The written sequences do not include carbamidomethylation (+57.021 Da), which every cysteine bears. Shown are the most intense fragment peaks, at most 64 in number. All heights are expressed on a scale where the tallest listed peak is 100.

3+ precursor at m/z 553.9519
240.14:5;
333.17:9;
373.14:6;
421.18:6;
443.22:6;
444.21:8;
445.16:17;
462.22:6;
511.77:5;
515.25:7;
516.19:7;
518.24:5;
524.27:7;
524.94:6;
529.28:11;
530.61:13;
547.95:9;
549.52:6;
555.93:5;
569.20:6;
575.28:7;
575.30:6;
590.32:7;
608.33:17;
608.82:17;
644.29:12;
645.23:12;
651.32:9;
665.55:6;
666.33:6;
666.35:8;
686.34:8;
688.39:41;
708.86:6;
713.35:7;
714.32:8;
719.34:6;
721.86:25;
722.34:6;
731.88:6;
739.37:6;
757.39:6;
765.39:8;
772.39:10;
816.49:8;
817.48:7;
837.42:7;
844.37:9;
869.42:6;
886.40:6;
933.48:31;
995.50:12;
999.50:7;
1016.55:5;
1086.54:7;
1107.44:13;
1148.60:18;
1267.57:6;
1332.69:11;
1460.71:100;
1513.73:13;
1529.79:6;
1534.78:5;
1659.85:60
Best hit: AKEDAEAEKLIEDAK
Match confidence: 0.99
Other contenders: none found
Modified residues: none
Calculated mass: 1658.8363 Da
Protein: 3-methyl-2-oxobutanoate hydroxymethyltransferase (panB, A0A3M7TED0)
Protein positions: 162-176
Organism: Chryseobacterium nematophagum
Interpreted peaks: 1460.71 = y13; 688.39 = y6; 721.86 = b13^2; 608.82 = y11^2; 445.16 = internal EDAE; 1513.73 = b14; 644.29 = b6; 844.37 = b8; 547.95 = p-H2O^3; 333.17 = y3; 444.21 = b4; 816.49 = y7; 515.25 = b5; 713.35 = b13-NH3^2; 462.22 = y4; 757.39 = b14^2; 666.33 = y12^2; 575.30 = y5; 722.34 = y13-NH3^2; 1016.55 = y9

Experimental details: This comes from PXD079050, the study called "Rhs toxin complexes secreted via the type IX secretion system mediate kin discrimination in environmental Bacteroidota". Species of origin: Chryseobacterium nematophagum. Experimental condition: material: culture supernatant (secreted proteins); time: overnight culture; extract: TCA precipitation. For digestion, trypsin was used. Instrument | timsTOF HT.